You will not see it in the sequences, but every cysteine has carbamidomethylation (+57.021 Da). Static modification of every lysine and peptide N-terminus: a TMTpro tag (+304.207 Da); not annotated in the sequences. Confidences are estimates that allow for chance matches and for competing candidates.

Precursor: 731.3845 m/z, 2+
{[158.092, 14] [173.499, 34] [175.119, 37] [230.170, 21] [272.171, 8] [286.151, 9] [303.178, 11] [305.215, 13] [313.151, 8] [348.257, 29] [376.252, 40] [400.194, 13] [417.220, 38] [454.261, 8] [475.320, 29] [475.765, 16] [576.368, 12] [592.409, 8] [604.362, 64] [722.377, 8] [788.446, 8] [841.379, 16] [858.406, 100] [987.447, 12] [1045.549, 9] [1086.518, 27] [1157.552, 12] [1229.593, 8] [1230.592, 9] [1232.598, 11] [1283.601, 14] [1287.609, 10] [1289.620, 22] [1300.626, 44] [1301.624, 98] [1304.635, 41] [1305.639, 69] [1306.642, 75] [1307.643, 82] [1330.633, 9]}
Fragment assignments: 158.092 [y1-NH3] | 175.119 [y1] | 286.151 [y3-NH3] | 303.178 [y3] | 305.215 [cleaved tag] | 313.151 [internal PSQ] | 348.257 [a1] | 376.252 [b1] | 400.194 [y4-NH3] | 417.220 [y4] | 475.320 [b2] | 576.368 [a3] | 604.362 [b3] | 722.377 [precursor-H2O(2+)] | 788.446 [b5] | 841.379 [y8-NH3] | 858.406 [y8] | 987.447 [y9] | 1045.549 [b7] | 1086.518 [y10]
Potential peptides: {"AVEPSQENGAR": "near certain"}
Mods: only the fixed ones
Theoretical neutral mass: 1460.7544 Da
Precursor error: +0.0 ppm
Explained intensity: 45%
Neutral mass: 1460.754 Da
Residues whose order the peaks leave open: P4-S5, Q6-E7, G9-A10

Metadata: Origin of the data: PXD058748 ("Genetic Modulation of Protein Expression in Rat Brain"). Sample origin: Rattus norvegicus. Conditions of this sample: material: whole brain. Digest: trypsin. Mass spectrometer Orbitrap Fusion, fragmentation HCD.